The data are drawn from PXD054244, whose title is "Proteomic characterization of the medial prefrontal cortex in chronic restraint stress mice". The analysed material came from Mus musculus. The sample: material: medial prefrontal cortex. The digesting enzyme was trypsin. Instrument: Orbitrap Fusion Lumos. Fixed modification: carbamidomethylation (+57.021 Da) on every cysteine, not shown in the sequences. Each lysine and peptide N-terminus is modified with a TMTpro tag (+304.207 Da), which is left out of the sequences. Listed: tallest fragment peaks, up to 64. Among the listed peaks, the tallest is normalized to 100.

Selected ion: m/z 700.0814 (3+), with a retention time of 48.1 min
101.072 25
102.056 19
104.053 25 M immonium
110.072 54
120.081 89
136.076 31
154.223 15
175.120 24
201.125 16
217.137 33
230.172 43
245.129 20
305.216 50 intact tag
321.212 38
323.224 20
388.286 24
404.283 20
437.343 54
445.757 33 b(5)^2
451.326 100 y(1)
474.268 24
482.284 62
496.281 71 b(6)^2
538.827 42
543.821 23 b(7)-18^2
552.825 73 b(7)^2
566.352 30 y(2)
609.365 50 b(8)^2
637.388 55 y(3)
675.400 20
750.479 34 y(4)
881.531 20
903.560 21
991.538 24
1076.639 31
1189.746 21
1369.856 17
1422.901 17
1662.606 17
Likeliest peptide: RDISNTLIMLADK
Assignment confidence: near certain
Lower-ranked matches: none
Formula: C79[13C]14H162N20[15N]4O27S
Monoisotopic mass: 2097.2113 Da
Precursor error: +5.3 ppm
Backbone bonds with an ion: 8 of 12
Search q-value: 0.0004
Protein match: Metastasis-associated protein MTA3 (Mta3, Q924K8)
Protein positions: 49-61
Organism: Mus musculus
Precursor neutral mass: 2097.222 Da
Order not shown by the fragments: R1-N5